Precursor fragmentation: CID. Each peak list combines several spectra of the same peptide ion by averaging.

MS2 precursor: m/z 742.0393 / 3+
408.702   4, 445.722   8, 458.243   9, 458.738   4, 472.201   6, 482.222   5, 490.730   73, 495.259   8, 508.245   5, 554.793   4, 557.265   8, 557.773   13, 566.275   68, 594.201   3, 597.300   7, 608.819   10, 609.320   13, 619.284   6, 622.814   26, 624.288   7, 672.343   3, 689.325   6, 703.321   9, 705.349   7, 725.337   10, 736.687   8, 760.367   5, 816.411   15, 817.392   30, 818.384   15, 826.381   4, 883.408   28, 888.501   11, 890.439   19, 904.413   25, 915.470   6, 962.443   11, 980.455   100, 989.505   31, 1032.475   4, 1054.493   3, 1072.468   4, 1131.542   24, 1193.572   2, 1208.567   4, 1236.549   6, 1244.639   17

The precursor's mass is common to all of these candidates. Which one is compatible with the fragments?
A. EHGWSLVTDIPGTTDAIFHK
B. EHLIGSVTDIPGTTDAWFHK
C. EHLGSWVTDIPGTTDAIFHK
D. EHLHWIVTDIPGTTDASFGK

Answer: D (EHLHWIVTDIPGTTDASFGK).

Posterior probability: 99%
Labelled peaks:
b_6^2 408.702
b_7^2 458.243
b_7^2 M+1 458.738
internal PGTTD 472.201
y_10-NH3^2 482.222
y_10^2 490.730
b_9-H2O^2 557.265
b_9^2 566.275
b_10^2 622.814
y_6 624.288
b_5 703.321
y_7 725.337
b_6 816.411
y_8 826.381
y_9 883.408
b_7 915.470
y_10-H2O 962.443
y_10 980.455
b_9 1131.542
y_12 1208.567
b_10 1244.639